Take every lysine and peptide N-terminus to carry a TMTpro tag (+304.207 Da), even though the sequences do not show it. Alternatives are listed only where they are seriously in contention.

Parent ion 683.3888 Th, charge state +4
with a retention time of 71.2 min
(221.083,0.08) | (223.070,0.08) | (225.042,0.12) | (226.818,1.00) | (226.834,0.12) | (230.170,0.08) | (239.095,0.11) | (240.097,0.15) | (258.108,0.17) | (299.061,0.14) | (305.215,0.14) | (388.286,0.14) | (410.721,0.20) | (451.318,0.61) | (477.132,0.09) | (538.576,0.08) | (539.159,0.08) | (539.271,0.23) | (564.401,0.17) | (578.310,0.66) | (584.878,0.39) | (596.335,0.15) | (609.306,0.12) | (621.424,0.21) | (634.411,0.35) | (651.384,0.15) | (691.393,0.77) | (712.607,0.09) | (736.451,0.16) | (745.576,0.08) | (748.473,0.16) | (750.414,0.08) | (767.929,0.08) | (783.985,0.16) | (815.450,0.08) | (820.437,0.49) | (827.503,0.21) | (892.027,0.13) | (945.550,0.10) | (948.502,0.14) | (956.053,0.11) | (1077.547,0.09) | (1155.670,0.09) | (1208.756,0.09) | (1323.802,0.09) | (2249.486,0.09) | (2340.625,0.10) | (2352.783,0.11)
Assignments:
451.318	y_1 +K
564.401	y_2 +L
621.424	y_3 +G
736.451	y_4 +D
584.878	y_5^2+ +K
634.411	y_6^2+ +V
748.473	y_8^2+ +EV
783.985	y_9^2+ +A
827.503	y_10^2+ +S
892.027	y_11^2+ +E
956.053	y_12^2+ +Q
578.310	b_3 +SGE
691.393	b_4 +I
820.437	b_5 +E
948.502	b_6 +Q
1077.547	b_7 +E
240.097	internal-EQ-18
258.108	internal-EQ
305.215	cleaved tag
Rank 1: SGEIEQESAEVVKDGLK, secure
Calculated monoisotopic mass: 2729.5269 Da
Mass error: -0.3 ppm
Matched intensity: 57%
Protein: UvrABC system protein B (uvrB, Q6MKS1)
Location: 729-745
Organism: Bdellovibrio bacteriovorus
Measured neutral mass: 2729.526 Da

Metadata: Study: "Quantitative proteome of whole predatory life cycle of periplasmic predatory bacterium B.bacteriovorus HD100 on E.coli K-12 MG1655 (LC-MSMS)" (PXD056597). The sample was taken from Bdellovibrio bacteriovorus HD100. Sample details: strain: HD100 and K-12 MG1655; material: cell pellet; genotype: wild type; medium: Ca/HEPES buffer. The sample was digested using trypsin. Tandem mass spectra were obtained on Orbitrap Fusion Lumos.